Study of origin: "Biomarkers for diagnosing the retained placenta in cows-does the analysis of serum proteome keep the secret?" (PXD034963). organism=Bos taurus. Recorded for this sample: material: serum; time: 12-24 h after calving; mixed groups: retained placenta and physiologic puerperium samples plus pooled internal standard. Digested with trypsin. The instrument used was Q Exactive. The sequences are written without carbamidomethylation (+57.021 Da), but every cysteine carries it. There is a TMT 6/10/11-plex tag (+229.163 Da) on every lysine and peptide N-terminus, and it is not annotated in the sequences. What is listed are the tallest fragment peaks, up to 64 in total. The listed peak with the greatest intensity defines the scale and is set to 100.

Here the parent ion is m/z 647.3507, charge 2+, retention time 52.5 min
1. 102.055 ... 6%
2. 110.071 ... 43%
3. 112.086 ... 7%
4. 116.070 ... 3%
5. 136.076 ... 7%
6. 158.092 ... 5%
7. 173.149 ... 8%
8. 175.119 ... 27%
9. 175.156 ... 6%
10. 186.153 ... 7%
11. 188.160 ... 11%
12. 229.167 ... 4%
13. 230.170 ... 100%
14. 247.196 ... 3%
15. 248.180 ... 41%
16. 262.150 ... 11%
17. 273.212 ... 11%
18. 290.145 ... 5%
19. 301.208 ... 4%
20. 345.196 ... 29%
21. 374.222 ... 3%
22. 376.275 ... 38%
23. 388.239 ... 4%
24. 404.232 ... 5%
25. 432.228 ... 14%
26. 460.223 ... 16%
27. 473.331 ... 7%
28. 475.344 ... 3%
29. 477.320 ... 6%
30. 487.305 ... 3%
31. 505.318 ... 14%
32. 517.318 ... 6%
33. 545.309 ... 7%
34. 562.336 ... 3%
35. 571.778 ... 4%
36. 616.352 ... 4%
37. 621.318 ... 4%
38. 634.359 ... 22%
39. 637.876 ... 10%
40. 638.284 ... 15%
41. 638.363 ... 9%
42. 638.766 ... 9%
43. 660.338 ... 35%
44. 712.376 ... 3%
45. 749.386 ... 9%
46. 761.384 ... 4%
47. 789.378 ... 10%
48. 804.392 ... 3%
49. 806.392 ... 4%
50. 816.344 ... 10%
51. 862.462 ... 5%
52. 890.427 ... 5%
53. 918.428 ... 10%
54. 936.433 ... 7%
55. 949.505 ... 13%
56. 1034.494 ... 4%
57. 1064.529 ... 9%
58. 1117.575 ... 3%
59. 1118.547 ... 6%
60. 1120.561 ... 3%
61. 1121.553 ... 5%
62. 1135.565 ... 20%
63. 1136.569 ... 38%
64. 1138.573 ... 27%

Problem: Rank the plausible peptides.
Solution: DSLDEEK, 0.99

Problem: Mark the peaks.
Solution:
- imm. E, 102.055
- cleaved tag, 230.170
- b1, 345.196
- y1, 376.275
- a2, 404.232
- b2, 432.228
- y2-18, 487.305
- y2, 505.318
- a3, 517.318
- b3, 545.309
- y3-18, 616.352
- y3, 634.359
- b4, 660.338
- y4, 749.386
- a5, 761.384
- b5, 789.378
- y5, 862.462
- a6, 890.427
- b6, 918.428
- y6, 949.505

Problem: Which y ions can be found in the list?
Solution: y1, y2, y3, y4, y5 and y6.

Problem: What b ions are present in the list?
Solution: b1, b2, b3, b4, b5 and b6.